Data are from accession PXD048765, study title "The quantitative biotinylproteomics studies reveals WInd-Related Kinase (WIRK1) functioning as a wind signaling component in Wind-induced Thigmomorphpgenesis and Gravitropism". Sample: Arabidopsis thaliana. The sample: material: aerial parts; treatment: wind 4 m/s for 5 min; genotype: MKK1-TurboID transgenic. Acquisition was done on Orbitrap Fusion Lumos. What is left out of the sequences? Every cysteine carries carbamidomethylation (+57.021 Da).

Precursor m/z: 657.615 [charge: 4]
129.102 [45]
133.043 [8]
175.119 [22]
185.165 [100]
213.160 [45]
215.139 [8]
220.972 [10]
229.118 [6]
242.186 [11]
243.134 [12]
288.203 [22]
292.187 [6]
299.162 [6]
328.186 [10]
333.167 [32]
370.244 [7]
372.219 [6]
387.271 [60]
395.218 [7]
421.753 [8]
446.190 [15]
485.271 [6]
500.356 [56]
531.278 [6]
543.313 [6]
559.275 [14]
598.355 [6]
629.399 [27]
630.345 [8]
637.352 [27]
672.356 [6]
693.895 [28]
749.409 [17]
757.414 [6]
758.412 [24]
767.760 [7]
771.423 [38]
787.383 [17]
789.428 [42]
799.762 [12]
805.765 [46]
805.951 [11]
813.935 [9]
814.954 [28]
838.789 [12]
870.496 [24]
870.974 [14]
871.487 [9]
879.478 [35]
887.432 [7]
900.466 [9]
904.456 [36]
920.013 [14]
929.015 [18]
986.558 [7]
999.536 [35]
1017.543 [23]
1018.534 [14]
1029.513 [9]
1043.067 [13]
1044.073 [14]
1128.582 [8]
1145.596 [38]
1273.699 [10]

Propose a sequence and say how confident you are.
LVDSKDIVELELKQLDCEIVIR [99%]

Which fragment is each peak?
immonium C(cam) 133.043, y1 175.119, a2 185.165, b2 213.160, EL-CO internal 215.139, DI internal 229.118, LK internal 242.186, EL internal 243.134, y2 288.203, b3 328.186, y3-NH3 370.244, y3 387.271, y6++ 395.218, DSKD internal 446.190, KQLD internal 485.271, y4 500.356, b5 543.313, y5 629.399, y10++ 637.352, y11++ 693.895, y12-H2O++ 749.409, y12++ 758.412, b7 771.423, y6 789.428, y20+++ 805.765, b14++ 805.951, y13++ 814.954, y21+++ 838.789, b8 870.496, b8 M+1 871.487, y14++ 879.478, y7-NH3 887.432, y7 904.456, b16++ 920.013, y15++ 929.015, b9 999.536, y8 1017.543, y8 M+1 1018.534, y17++ 1043.067, y9-NH3 1128.582, y9 1145.596, y10 1273.699